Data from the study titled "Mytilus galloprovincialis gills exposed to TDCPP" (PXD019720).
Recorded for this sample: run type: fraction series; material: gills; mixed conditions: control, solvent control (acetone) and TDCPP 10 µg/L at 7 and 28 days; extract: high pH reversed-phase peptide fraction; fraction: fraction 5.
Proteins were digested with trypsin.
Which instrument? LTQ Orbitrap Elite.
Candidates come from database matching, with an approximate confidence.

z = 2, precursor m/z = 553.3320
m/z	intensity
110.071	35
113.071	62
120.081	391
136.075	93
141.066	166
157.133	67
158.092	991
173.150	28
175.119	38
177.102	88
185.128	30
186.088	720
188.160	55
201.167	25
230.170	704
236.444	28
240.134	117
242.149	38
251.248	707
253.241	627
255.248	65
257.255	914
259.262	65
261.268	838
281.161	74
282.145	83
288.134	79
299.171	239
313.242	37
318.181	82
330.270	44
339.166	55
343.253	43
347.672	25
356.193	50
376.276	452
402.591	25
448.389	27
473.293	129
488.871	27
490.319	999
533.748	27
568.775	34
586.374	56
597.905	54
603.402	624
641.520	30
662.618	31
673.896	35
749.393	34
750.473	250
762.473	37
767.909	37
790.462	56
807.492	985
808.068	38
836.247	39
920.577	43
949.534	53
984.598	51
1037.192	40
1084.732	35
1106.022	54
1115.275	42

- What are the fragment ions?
  376.276 y1 +K(tmt); 490.319 y2 +N; 603.402 y3 +I; 750.473 y4 +F; 807.492 y5 +G; 920.577 y6 +I; 186.088 b2 +NA; 299.171 b3 +I; 356.193 b4 +G; 473.293 y2-NH3; 586.374 y3-NH3; 790.462 y5-NH3; 281.161 b3-H2O; 282.145 b3-NH3; 339.166 b4-NH3; 158.092 a2; 157.133 internal AI-CO; 185.128 internal AI; 242.149 internal AIG; 318.181 internal IGF; 120.081 immonium F; 230.170 cleaved tag

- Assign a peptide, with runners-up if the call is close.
  * NAIGFINK(tmt), probability 99%